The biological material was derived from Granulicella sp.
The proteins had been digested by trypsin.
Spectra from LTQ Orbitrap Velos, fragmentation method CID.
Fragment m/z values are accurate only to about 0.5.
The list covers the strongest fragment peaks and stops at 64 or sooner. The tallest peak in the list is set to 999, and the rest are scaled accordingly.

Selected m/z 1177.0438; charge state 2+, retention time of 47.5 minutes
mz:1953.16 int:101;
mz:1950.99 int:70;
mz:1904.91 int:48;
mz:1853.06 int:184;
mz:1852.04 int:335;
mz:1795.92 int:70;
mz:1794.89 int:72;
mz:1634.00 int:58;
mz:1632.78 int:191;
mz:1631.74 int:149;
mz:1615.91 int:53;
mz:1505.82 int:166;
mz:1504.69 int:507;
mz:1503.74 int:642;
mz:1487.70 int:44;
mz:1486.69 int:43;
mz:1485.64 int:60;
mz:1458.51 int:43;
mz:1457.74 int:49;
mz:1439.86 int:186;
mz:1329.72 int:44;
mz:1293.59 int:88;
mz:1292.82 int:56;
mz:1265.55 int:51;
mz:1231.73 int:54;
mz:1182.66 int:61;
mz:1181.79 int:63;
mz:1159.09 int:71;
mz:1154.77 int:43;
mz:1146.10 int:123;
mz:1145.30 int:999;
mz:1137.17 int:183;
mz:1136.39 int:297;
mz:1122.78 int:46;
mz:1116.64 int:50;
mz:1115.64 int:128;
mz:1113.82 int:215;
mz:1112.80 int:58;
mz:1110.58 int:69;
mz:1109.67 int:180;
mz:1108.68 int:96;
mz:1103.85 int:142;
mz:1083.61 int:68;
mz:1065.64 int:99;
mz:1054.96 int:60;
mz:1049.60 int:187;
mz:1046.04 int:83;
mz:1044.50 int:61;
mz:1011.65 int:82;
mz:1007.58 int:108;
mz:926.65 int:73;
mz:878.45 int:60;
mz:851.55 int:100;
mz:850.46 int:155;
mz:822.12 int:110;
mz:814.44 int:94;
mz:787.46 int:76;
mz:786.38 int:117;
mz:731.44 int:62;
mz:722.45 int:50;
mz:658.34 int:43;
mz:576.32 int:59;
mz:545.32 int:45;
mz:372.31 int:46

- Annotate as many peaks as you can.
  - 545.32: y4
- 731.44: y6
- 878.45: y7
- 1007.58: y8
- 1108.68: y9
- 1292.82: y11
- 1503.74: y13
- 1631.74: y14
- 1794.89: y15
- 1852.04: y16
- 926.65: y16++
- 1950.99: y17
- 1011.65: y18++
- 1103.85: y20++
- 722.45: b7
- 850.46: b8
- 1046.04: y19-H2O++
- 1044.50: b10-NH3
- 1329.72: b13-NH3
- 1457.74: b14-H2O
- 1904.91: b18-NH3
- 851.55: b8 13C
- 1504.69: y13 13C
- 1795.92: y15 13C
- 1853.06: y16 13C

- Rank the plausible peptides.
  M[+15.9949]PSAVGYQPNLATEM[+15.9949]GELQER [firm]